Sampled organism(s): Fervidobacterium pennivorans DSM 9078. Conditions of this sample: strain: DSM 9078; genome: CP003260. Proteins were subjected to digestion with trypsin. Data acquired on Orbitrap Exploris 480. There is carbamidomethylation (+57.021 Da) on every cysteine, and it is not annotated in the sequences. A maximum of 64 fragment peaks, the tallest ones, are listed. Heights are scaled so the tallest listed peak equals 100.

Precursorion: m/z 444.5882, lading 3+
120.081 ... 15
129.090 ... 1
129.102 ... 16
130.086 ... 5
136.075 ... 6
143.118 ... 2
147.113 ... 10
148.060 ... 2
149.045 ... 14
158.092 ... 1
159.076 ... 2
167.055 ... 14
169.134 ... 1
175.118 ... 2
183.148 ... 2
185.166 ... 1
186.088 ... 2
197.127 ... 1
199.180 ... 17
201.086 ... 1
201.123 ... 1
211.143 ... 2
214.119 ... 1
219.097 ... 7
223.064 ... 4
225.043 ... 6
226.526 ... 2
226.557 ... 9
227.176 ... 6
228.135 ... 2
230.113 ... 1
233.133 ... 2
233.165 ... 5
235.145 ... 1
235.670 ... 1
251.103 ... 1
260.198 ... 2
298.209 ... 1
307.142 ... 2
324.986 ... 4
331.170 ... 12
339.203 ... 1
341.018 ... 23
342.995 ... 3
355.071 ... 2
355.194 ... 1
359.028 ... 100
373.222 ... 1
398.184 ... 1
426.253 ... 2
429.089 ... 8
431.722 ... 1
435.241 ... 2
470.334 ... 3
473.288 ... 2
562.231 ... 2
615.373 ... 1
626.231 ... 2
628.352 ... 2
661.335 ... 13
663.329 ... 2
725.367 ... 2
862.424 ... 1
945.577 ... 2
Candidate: M[+15.9949]LHVVEHPLIK, highly likely
Precursor mass error: -0.3 ppm
Intensity explained: 12%
Bonds covered: 5 of 10
Source protein: Uracil phosphoribosyltransferase (upp, H9UBJ5)
Location: 1-11
Order taken from the database: M1-H3, V4-E6, P8-L9
Peak assignments:
  129.10 y1-18
  130.09 y1-17
  147.11 y1
  197.13 b2-64
  233.13 a2
  235.67 y4^2
  260.20 y2
  398.18 b3
  431.72 b7^2
  470.33 y4
  725.37 b6
  862.42 b7